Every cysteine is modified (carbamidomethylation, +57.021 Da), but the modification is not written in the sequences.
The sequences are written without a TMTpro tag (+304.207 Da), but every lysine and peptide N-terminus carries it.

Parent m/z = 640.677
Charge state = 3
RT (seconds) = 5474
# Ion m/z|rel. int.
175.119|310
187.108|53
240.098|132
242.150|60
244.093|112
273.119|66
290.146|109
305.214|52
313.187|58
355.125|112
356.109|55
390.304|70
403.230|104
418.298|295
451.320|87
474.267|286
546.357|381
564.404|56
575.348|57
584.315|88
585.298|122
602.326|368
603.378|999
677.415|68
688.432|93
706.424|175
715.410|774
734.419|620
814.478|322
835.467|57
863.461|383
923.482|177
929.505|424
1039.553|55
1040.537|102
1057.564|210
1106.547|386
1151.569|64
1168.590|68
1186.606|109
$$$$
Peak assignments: 175.119 [y_1] | 242.150 [int LQ] | 244.093 [int QD] | 273.119 [y_2-NH3] | 290.146 [y_2] | 305.214 [tag ion] | 313.187 [int LQA] | 390.304 [a_1] | 403.230 [y_3] | 418.298 [b_1] | 474.267 [y_4] | 546.357 [b_2] | 584.315 [y_5-H2O] | 585.298 [y_5-NH3] | 602.326 [y_5] | 603.378 [b_3] | 706.424 [a_4] | 715.410 [y_6] | 734.419 [b_4] | 814.478 [y_7] | 835.467 [a_5] | 863.461 [b_5] | 929.505 [y_8] | 1039.553 [y_9-H2O] | 1040.537 [y_9-NH3] | 1057.564 [y_9] | 1106.547 [b_7] | 1168.590 [y_10-H2O] | 1186.606 [y_10]
Possible peptides:
#1 LQGMEQDVLQAIDR: 99%
Intensity explained: 88% | Backbone bonds with an ion: 13 of 13 | Measured neutral mass: 1919.009 Da

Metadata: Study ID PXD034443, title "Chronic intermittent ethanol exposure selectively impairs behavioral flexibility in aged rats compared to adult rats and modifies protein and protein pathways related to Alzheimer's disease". Source organism: Rattus norvegicus. The sample: material: hippocampus; time: young adult (8 weeks old at start); tmt mix: ethanol gavage and water gavage rats; fraction: 20. The protease used was trypsin. Mass spectrometer used: Q Exactive HF.